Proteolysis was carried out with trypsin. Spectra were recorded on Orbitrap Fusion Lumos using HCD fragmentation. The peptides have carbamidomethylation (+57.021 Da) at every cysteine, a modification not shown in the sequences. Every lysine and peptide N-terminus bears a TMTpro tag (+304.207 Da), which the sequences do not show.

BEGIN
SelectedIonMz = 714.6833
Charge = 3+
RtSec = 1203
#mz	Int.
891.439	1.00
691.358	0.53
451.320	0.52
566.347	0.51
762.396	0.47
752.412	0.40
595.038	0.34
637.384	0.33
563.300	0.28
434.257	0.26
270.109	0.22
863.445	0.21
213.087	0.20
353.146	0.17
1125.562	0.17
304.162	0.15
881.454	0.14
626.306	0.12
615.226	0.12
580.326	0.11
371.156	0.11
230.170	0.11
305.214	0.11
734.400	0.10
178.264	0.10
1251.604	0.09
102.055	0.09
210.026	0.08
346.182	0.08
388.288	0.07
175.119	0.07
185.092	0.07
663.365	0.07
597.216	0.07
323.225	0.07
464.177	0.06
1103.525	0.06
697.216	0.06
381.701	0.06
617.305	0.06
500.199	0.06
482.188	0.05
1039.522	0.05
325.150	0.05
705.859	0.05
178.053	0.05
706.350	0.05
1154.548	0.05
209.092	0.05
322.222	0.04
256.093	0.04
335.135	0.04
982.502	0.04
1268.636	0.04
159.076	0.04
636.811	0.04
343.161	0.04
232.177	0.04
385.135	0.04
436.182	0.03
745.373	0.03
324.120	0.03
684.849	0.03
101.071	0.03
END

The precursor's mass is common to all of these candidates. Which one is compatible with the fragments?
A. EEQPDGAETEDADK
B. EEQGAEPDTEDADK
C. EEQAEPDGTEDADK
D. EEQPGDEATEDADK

C, namely EEQAEPDGTEDADK. Ion matches (b and y): 9 for A, 9 for B, 16 for C and 9 for D.

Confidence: 99%
Identified fragments: 451.320 y1+, 566.347 y2+, 637.384 y3+, 752.412 y4+, 881.454 y5+, 982.502 y6+, 1039.522 y7+, 1154.548 y8+, 1251.604 y9+, 626.306 y9++, 434.257 b1+, 563.300 b2+, 691.358 b3+, 762.396 b4+, 891.439 b5+, 1103.525 b7+, 734.400 y4-H2O+, 863.445 y5-H2O+, 617.305 y9-H2O++, 745.373 b4-NH3+, 663.365 a3+, 159.076 GT internal, 185.092 PD-CO internal, 213.087 PD internal, 270.109 PDG internal, 371.156 PDGT internal, 500.199 PDGTE internal, 615.226 PDGTED internal, 101.071 immonium Q, 102.055 immonium E, 305.214 intact tag